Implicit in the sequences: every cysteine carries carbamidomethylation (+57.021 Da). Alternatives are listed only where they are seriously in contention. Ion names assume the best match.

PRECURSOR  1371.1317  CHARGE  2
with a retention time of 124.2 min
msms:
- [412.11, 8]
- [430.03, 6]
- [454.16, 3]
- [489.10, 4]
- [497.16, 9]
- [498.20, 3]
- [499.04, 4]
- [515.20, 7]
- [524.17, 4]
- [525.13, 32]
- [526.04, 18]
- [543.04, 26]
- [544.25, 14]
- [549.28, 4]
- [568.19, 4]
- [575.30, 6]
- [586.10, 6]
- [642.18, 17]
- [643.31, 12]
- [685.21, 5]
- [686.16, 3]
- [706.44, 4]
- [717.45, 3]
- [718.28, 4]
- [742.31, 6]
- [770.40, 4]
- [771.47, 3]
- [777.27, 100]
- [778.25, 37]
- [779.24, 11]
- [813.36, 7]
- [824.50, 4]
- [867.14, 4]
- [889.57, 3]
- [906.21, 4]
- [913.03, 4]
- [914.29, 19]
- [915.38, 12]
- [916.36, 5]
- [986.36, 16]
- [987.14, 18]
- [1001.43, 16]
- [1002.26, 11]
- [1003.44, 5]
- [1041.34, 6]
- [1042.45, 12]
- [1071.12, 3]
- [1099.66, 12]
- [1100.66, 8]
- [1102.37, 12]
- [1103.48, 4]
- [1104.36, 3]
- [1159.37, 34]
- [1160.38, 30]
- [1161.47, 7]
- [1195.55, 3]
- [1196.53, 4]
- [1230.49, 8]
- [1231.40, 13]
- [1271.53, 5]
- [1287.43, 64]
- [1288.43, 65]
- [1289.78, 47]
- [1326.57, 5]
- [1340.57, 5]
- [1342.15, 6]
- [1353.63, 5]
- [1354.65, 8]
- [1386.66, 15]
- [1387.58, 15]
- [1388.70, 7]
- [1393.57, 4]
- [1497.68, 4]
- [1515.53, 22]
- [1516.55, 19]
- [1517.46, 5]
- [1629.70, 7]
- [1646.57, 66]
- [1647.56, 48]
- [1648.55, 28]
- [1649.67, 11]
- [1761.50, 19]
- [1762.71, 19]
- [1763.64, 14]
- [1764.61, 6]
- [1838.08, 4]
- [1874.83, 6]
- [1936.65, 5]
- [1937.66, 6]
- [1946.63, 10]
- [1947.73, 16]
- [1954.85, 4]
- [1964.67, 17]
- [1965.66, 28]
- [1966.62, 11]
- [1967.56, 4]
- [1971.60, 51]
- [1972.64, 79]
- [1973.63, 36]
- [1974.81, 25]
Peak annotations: 777.27 y6, 914.29 y7 +H, 1001.43 y8 +S, 1102.37 y9 +T, 1159.37 y10 +G, 1230.49 y11 +A, 1287.43 y12 +G, 1386.66 y13 +V, 1515.53 y14 +E, 1646.57 y15 +M, 1761.50 y16 +D, 1874.83 y17 +L, 1971.60 y18 +P, 986.36 y18++, 543.04 b5, 642.18 b6 +V, 867.14 b8 +QP, 1964.67 b19, 1497.68 y14-H2O, 412.11 b4-H2O, 525.13 b5-H2O, 1946.63 b19-H2O, 1947.73 b19-NH3, 515.20 a5, 742.31 a7, 778.25 y6 M+1, 915.38 y7 M+1, 1002.26 y8 M+1, 1103.48 y9 M+1, 1160.38 y10 M+1, 1288.43 y12 M+1, 1387.58 y13 M+1, 1516.55 y14 M+1, 1647.56 y15 M+1
First choice: [Gln->pyro-Glu]-QGCTIVQPLDMEVGAGTSHPMTCLR
How sure: 99%
Modified residues: cyclisation to pyroglutamate on the N-terminus
Elemental formula: C113H185N33O38S4
Calculated mass: 2740.2441 Da
Matched intensity: 57%
Cleavages seen: 15 of 24
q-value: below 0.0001
Protein: Glycine--tRNA ligase alpha subunit (glyQ, P67026)
Position in protein: 23-47
Measured neutral mass: 2740.249 Da

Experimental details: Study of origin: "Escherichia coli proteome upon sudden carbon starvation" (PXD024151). Species of origin: Escherichia coli. The study compares the proteome of Escherichia coli in exponential growth in LB with cells that were suddenly shifted to carbon-free M9 salts for 4 hours. Each condition has two biological replicates, analysed label-free. Recorded for this sample: material: cells. For digestion, trypsin was used. Acquisition: CID on LTQ Orbitrap Elite. Fragment m/z values are accurate only to about 0.5.